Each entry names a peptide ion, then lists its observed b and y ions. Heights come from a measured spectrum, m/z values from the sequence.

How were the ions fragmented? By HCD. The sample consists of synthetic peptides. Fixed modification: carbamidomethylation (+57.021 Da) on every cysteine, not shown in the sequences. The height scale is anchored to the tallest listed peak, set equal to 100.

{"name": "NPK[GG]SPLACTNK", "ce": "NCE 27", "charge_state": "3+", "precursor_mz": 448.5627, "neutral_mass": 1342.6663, "peaks": [[147.113, 9, "y1"], [212.103, 5, "b2"], [261.156, 8, "y2"], [261.621, 6, "y4++"], [271.140, 2, "b4++"], [297.139, 5, "y5++"], [319.666, 4, "b5++"], [362.203, 41, "y3"], [376.208, 3, "b6++"], [402.208, 9, "y7++"], [445.724, 2, "y8++"], [454.241, 5, "b3"], [522.234, 45, "y4"], [541.273, 8, "b4"], [542.266, 2, "b9++"], [566.793, 3, "y9++"], [593.271, 100, "y5"], [615.319, 25, "y10++"], [706.355, 13, "y6"], [751.410, 4, "b6"], [803.408, 13, "y7"], [822.447, 2, "b7"], [890.440, 5, "y8"]]}

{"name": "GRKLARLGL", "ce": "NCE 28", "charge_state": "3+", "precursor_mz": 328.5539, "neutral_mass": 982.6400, "peaks": [[132.102, 21, "y1"], [171.616, 2, "b3++"], [189.123, 9, "y2"], [214.130, 13, "b2"], [228.158, 16, "b4++"], [263.677, 1, "b5++"], [302.207, 3, "y3"], [321.719, 1, "y6++"], [341.727, 45, "b6++"], [342.225, 62, "b3"], [398.269, 7, "b7++"], [426.780, 59, "b8++"], [455.309, 3, "b4"], [458.309, 21, "y4"], [526.346, 3, "b5"], [529.346, 100, "y5"], [642.430, 10, "y6"]]}

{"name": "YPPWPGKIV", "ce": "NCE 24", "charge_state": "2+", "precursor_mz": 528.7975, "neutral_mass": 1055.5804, "peaks": [[118.086, 3, "y1"], [231.170, 8, "y2"], [261.123, 52, "b2"], [358.176, 2, "b3"], [398.739, 20, "y7++"], [413.716, 1, "b7++"], [447.266, 71, "y8++"], [470.258, 14, "b8++"], [513.340, 35, "y5"], [544.255, 14, "b4"], [699.419, 5, "y6"], [796.472, 100, "y7"], [826.425, 11, "b7"], [893.524, 4, "y8"], [939.509, 4, "b8"]]}

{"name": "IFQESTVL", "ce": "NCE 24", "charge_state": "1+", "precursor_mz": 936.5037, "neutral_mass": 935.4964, "peaks": [[261.160, 6, "b2"], [389.218, 31, "b3"], [518.261, 58, "b4"], [548.293, 12, "y5"], [605.293, 31, "b5"], [676.351, 21, "y6"], [706.341, 56, "b6"], [805.409, 100, "b7"], [823.420, 4, "y7"]]}

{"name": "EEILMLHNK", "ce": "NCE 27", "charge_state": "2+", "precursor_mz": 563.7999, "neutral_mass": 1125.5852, "peaks": [[147.113, 6, "y1"], [259.092, 79, "b2"], [261.156, 29, "y2"], [321.673, 2, "y5++"], [372.177, 30, "b3"], [378.215, 17, "y6++"], [398.215, 37, "y3"], [434.757, 31, "y7++"], [485.261, 8, "b4"], [499.279, 7, "y8++"], [511.299, 54, "y4"], [616.301, 5, "b5"], [642.339, 100, "y5"], [729.385, 2, "b6"], [755.423, 98, "y6"], [866.444, 5, "b7"], [868.507, 50, "y7"], [980.487, 4, "b8"], [997.550, 3, "y8"]]}

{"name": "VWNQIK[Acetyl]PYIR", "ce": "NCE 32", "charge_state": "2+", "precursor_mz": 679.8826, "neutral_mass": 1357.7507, "peaks": [[175.119, 12, "y1"], [286.155, 39, "b2"], [288.203, 3, "y2"], [400.198, 10, "b3"], [451.266, 2, "y3"], [480.287, 2, "y7++"], [528.257, 12, "b4"], [537.309, 4, "y8++"], [548.319, 84, "y4"], [630.348, 1, "y9++"], [641.341, 7, "b5"], [718.425, 91, "y5"], [811.446, 2, "b6"], [831.509, 62, "y6"], [959.567, 35, "y7"], [1073.610, 100, "y8"], [1259.690, 1, "y9"]]}

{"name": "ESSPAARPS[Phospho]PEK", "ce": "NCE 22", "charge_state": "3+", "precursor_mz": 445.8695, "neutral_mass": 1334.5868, "peaks": [[147.113, 4, "y1"], [217.082, 3, "b2"], [319.133, 3, "y5++"], [373.208, 4, "y3"], [397.184, 7, "y6++"], [432.702, 22, "y7++"], [516.747, 100, "y9++"], [560.263, 31, "y10++"], [603.779, 11, "y11++"], [637.259, 5, "y5"]]}

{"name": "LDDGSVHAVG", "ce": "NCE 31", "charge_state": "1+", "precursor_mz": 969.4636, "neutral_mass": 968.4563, "peaks": [[383.204, 69, "y4"], [488.199, 6, "b5"], [587.267, 7, "b6"], [626.326, 10, "y7"], [724.326, 67, "b7"], [741.353, 9, "y8"], [795.363, 100, "b8"], [856.380, 10, "y9"], [894.432, 50, "b9"]]}

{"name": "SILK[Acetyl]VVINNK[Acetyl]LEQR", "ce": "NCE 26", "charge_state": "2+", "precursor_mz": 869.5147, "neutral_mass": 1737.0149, "peaks": [[175.119, 8, "y1"], [201.123, 12, "b2"], [303.178, 13, "y2"], [314.207, 9, "b3"], [432.220, 24, "y3"], [484.313, 43, "b4"], [545.304, 20, "y4"], [583.381, 34, "b5"], [682.450, 18, "b6"], [712.915, 9, "y11++"], [715.410, 8, "y5"], [769.457, 11, "y12++"], [795.534, 3, "b7"], [829.453, 22, "y6"], [943.496, 62, "y7"], [1056.580, 72, "y8"], [1155.648, 100, "y9"], [1193.725, 7, "b10"], [1254.716, 68, "y10"], [1424.822, 12, "y11"]]}

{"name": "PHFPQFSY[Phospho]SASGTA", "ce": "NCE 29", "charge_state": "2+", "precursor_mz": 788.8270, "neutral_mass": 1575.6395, "peaks": [[191.103, 50, "y2"], [235.119, 87, "b2"], [248.124, 13, "y3"], [335.156, 7, "y4"], [382.187, 30, "b3"], [542.718, 20, "b8++"], [586.234, 54, "b9++"], [607.299, 33, "b5"], [621.753, 8, "b10++"], [665.269, 26, "b11++"], [693.779, 19, "b12++"], [744.303, 25, "b13++"], [754.367, 37, "b6"], [841.399, 18, "b7"], [1084.429, 32, "b8"], [1171.461, 24, "b9"], [1242.498, 100, "b10"], [1329.530, 45, "b11"], [1386.551, 47, "b12"]]}

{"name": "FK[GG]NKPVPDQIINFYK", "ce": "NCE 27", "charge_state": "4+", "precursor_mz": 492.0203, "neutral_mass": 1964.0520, "peaks": [[147.113, 8, "y1"], [310.176, 15, "y2"], [316.679, 1, "b4++"], [342.689, 4, "y5++"], [390.214, 7, "b2"], [399.231, 2, "y6++"], [414.740, 9, "b6++"], [457.245, 13, "y3"], [463.266, 4, "b7++"], [504.257, 3, "b3"], [520.780, 25, "b8++"], [571.287, 76, "y4"], [584.809, 100, "b9++"], [618.835, 7, "y10++"], [632.351, 5, "b4"], [641.351, 38, "b10++"], [667.361, 4, "y11++"], [684.372, 65, "y5"], [797.456, 14, "y6"], [828.473, 18, "b6"], [1040.541, 2, "y8"], [1168.611, 3, "b9"]]}

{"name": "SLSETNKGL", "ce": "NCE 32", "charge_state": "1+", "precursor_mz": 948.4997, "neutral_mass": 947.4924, "peaks": [[201.123, 29, "b2"], [288.155, 15, "b3"], [317.218, 100, "y3"], [417.198, 34, "b4"], [431.261, 61, "y4"], [518.246, 29, "b5"], [532.309, 42, "y5"], [632.289, 17, "b6"], [661.352, 19, "y6"], [748.384, 47, "y7"], [760.384, 26, "b7"], [817.405, 60, "b8"]]}

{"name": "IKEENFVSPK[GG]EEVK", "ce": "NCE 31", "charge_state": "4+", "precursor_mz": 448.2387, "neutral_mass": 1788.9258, "peaks": [[147.113, 29, "y1"], [242.186, 4, "b2"], [246.181, 38, "y2"], [307.661, 3, "b5++"], [371.229, 3, "b3"], [373.706, 3, "y5++"], [375.224, 7, "y3"], [381.195, 4, "b6++"], [422.232, 100, "y6++"], [465.748, 62, "y7++"], [500.271, 9, "b4"], [504.266, 29, "y4"], [515.282, 3, "y8++"], [559.621, 4, "y13+++"], [588.817, 2, "y9++"], [614.314, 20, "b5"], [746.404, 22, "y5"], [761.383, 35, "b6"], [843.457, 41, "y6"], [860.451, 3, "b7"], [930.489, 21, "y7"]]}